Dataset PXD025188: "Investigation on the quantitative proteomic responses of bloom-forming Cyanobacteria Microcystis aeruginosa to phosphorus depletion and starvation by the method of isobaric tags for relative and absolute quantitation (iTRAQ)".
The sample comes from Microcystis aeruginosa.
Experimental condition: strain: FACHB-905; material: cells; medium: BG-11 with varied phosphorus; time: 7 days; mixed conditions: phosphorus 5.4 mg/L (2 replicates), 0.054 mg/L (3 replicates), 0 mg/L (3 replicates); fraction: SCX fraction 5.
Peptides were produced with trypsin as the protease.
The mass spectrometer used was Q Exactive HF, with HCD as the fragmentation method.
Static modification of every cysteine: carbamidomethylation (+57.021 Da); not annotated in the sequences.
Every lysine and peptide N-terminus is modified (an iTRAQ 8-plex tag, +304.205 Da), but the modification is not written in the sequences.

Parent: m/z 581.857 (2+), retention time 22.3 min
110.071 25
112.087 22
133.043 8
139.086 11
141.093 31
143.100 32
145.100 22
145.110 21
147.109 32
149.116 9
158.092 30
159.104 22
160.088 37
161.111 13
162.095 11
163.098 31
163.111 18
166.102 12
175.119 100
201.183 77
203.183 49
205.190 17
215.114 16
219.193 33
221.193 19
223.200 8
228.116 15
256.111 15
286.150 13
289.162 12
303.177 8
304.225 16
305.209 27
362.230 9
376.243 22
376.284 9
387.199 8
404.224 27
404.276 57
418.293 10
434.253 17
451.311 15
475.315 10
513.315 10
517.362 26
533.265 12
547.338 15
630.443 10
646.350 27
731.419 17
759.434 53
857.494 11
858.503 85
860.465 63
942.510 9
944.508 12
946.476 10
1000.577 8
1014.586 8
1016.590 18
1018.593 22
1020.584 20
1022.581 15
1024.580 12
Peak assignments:
175.12 y1 +R
303.18 y3 +AG
404.22 y4 +T
533.27 y5 +E
646.35 y6 +L
759.43 y7 +I
404.28 b1 +V
517.36 b2 +I
630.44 b3 +L
158.09 y1-17
215.11 y2-17
286.15 y3-17
387.20 y4-17
376.28 a1
112.09 immonium R-17
Ranking:
- VILETAGR (prob. 99%)
PTMs: only the fixed ones | Molecular formula: C44[13C]7H91N14[15N]O15 | Theoretical neutral mass: 1161.7024 Da | Intensity explained: 29% | Cleavages seen: 6 of 7 | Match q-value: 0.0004 | Source protein: GUN4-like domain-containing protein (MAE_35780, B0JNH0) | Location: 60-67